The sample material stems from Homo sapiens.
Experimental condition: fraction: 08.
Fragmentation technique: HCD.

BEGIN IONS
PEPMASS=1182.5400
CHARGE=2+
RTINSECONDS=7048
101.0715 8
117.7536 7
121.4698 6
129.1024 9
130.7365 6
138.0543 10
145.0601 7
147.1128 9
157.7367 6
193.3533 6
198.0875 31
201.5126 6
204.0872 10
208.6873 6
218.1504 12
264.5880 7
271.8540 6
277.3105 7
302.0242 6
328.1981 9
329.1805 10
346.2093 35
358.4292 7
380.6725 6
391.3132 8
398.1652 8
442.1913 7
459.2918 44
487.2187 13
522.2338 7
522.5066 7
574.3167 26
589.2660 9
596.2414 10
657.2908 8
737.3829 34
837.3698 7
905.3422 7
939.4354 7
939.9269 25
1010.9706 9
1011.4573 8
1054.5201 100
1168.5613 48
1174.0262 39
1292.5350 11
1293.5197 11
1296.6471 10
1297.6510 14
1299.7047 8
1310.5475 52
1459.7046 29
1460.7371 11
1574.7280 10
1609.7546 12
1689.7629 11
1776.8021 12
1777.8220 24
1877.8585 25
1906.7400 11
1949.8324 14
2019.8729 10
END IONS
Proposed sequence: GSAEAATSDDYKNPGYYDIQAK
How sure: confident
Mods: none | Elemental formula: C102H150N26O39 | Theoretical neutral mass: 2363.0553 Da | Error: +4.3 ppm | Share of listed intensity explained: 69% | Backbone bonds with an ion: 15 of 21 | Residues the ladder does not order: G1-S2, A3-A6, P14-Y16
Labelled peaks: 1054.5201 = y9 | 1310.5475 = b13 | 1168.5613 = y10 | 459.2918 = y4 | 1174.0262 = precursor-NH3(2+) | 346.2093 = y3 | 737.3829 = y6 | 198.0875 = b3-H2O | 1459.7046 = y12 | 574.3167 = y5 | 1877.8585 = y16 | 1297.6510 = y11 13C | 487.2187 = b6 | 218.1504 = y2 | 1776.8021 = y15 | 1292.5350 = b13-H2O | 1293.5197 = b13-NH3 | 1689.7629 = y14 | 1296.6471 = y11 | 1574.7280 = y13 | 329.1805 = y3-NH3 | 328.1981 = y3-H2O | 129.1024 = y1-H2O | 147.1128 = y1 | 398.1652 = b5-H2O | 657.2908 = b8-H2O | 101.0715 = imm Q | 905.3422 = b10 | 939.4354 = y16(2+) | 145.0601 = b2